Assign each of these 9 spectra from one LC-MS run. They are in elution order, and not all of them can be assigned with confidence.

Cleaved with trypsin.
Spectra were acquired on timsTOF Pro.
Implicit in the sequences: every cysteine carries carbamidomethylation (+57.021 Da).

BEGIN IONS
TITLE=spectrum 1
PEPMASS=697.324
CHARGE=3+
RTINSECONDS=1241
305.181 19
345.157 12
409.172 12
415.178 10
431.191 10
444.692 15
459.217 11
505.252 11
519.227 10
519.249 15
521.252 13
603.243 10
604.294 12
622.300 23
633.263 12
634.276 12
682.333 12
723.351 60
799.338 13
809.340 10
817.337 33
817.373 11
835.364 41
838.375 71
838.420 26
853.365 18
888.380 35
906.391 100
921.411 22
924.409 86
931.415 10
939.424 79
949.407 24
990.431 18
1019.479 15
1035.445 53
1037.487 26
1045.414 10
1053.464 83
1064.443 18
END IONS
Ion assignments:
- 305.181: y3
- 521.252: y5
- 622.300: y6
- 723.351: y7
- 838.375: y8
- 939.424: y9
- 1053.464: y10
- 853.365: b8
- 924.409: b9
- 1037.487: b10
- 519.249: b10++
- 604.294: y6-H2O
- 921.411: y9-H2O
- 1035.445: y10-H2O
- 633.263: b6-H2O
- 835.364: b8-H2O
- 906.391: b9-H2O
- 1019.479: b10-H2O
Best hit: EPGTHETTAINTDTTDTGTK - 90%
Calculated mass: 2088.9447 Da; Matched intensity: 69%; Cleavages seen: 9 of 19; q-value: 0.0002

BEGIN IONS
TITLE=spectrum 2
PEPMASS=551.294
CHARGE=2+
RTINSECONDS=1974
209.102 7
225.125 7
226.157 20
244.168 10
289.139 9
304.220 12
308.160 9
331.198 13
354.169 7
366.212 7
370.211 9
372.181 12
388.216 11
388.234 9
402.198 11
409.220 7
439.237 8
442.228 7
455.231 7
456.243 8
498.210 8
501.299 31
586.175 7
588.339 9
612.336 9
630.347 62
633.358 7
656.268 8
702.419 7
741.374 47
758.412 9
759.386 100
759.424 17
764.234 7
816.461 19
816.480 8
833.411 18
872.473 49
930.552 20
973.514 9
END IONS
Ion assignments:
- 244.168: y2
- 331.198: y3
- 388.216: y4
- 501.299: y5
- 630.347: y6
- 759.386: y7
- 872.473: y8
- 973.514: y9
- 226.157: y2-H2O
- 370.211: y4-H2O
- 612.336: y6-H2O
- 741.374: y7-H2O
Best hit: GATLEELGSPK - 99%
Calculated mass: 1100.5714 Da; Matched intensity: 57%; Cleavages seen: 8 of 10; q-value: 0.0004

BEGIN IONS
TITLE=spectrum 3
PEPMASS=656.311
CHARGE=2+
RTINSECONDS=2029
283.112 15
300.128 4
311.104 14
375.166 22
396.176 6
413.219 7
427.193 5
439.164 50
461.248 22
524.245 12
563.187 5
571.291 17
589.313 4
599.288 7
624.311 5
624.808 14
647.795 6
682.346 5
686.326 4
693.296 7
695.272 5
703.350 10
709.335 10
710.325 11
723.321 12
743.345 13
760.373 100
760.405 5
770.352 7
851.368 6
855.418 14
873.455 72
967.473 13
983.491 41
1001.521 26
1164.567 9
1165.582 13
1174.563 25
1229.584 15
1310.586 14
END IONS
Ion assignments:
- 461.248: y3
- 589.313: y4
- 703.350: y5
- 760.373: y6
- 873.455: y7
- 1001.521: y8
- 1164.567: y9
- 311.104: b2
- 439.164: b3
- 723.321: b6
- 851.368: b7
- 686.326: y5-NH3
- 743.345: y6-NH3
- 375.166: b3-CH4SO
- 283.112: a2
- 624.311: parent-CH4SO++
- 647.795: parent-NH3++
- 300.128: internal GNQ
Best hit: M[+15.9949]YQIGNQWQK - 99%
Calculated mass: 1310.6078 Da; Matched intensity: 60%; Cleavages seen: 7 of 9; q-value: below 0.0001

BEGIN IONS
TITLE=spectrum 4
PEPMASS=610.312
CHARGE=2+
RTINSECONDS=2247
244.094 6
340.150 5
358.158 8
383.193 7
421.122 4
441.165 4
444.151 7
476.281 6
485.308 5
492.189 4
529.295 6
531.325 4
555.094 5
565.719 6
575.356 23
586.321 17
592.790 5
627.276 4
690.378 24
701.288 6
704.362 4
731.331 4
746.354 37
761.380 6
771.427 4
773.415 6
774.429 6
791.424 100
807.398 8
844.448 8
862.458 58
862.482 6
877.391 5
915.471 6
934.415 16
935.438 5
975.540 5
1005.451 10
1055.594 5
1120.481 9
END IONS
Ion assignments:
- 476.281: y4
- 575.356: y5
- 690.378: y6
- 791.424: y7
- 862.458: y8
- 975.540: y9
- 358.158: b3
- 773.415: y7-H2O
- 844.448: y8-H2O
- 340.150: b3-H2O
Best hit: EDIATDVTVTR - 99%
Calculated mass: 1218.6092 Da; Matched intensity: 52%; Cleavages seen: 6 of 10; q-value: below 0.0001

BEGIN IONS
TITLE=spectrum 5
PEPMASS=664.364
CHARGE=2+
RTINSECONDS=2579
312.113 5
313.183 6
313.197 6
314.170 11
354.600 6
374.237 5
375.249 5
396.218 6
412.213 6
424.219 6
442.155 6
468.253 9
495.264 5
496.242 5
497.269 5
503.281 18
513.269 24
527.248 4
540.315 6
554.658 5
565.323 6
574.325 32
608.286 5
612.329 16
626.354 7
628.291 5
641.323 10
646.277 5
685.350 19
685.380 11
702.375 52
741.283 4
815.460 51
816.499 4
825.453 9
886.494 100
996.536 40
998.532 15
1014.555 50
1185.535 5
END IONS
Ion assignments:
- 374.237: y3
- 503.281: y4
- 574.325: y5
- 702.375: y6
- 815.460: y7
- 886.494: y8
- 1014.555: y9
- 314.170: b3
- 513.269: b5
- 626.354: b6
- 825.453: b8
- 685.350: y6-NH3
- 996.536: y9-H2O
- 424.219: b4-H2O
- 495.264: b5-H2O
- 496.242: b5-NH3
Best hit: EAIQAIQAEVQK - 99%
Calculated mass: 1326.7143 Da; Matched intensity: 73%; Cleavages seen: 7 of 11; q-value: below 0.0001

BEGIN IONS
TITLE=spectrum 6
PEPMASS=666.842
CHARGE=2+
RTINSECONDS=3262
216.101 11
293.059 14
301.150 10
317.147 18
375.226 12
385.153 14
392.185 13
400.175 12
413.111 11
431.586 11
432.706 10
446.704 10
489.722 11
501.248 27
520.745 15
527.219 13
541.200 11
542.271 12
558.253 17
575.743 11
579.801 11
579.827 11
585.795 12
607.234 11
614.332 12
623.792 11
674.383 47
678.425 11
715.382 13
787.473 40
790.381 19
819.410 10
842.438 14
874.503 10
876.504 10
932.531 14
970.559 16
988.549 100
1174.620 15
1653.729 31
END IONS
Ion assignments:
- 375.226: y3
- 674.383: y5
- 787.473: y6
- 874.503: y7
- 988.549: y9
- 1174.620: y11
- 216.101: b3
Best hit: TGGEGGSLWIVEK - 99%
Calculated mass: 1331.6721 Da; Matched intensity: 34%; Cleavages seen: 7 of 12; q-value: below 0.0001

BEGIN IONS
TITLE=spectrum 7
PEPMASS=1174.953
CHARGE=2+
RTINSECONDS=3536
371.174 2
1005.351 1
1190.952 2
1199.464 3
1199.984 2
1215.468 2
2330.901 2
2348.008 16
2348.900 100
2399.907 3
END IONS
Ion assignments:
- 371.174: b3
- 1005.351: b8
- 1199.464: y11-NH3
- 2348.900: parent
Best hit: CPLCQEGCQCDDGFVFDGGK - 60%

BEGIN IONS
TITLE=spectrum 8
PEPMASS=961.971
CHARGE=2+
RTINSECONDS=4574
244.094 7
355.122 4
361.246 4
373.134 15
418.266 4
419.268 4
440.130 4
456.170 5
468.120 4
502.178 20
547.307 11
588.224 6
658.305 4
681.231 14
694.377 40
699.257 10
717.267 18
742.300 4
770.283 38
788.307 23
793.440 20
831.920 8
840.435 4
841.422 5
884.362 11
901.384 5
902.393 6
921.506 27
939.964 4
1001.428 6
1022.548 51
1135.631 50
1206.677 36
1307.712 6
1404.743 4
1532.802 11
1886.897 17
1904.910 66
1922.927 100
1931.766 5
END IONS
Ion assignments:
- 361.246: y3
- 418.266: y4
- 547.307: y5
- 694.377: y6
- 793.440: y7
- 921.506: y8
- 1022.548: y9
- 1135.631: y10
- 1206.677: y11
- 1307.712: y12
- 840.435: y15++
- 244.094: b2
- 373.134: b3
- 502.178: b4
- 717.267: b6
- 788.307: b7
- 901.384: b8
- 1404.743: y13-NH3
- 1532.802: y14-H2O
- 831.920: y15-NH3++
- 355.122: b3-H2O
- 699.257: b6-H2O
- 770.283: b7-H2O
- 884.362: b8-NH3
- 1922.927: parent
- 902.393: b8 isotope
Best hit: NEEENTALTQVFEGTLK - 99%
Calculated mass: 1921.9269 Da; Matched intensity: 78%; Cleavages seen: 13 of 16; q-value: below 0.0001

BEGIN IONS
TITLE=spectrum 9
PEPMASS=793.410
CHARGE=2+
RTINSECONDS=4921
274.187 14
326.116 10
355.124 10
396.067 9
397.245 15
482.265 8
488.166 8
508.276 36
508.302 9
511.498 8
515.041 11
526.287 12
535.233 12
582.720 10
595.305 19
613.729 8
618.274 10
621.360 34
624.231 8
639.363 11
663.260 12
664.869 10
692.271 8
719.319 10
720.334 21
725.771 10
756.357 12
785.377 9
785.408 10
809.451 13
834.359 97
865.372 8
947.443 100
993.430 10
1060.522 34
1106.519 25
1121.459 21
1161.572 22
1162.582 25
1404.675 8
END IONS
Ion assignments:
- 274.187: y2
- 834.359: y7
- 947.443: y8
- 1060.522: y9
- 1161.572: y10
- 526.287: b5
- 639.363: b6
- 508.276: b5-H2O
- 621.360: b6-H2O
- 1162.582: y10 isotope
Best hit: [-17.0265]-QVTITLLDQDSDVR - 90%
Calculated mass: 1584.7995 Da; Matched intensity: 53%; Cleavages seen: 5 of 13; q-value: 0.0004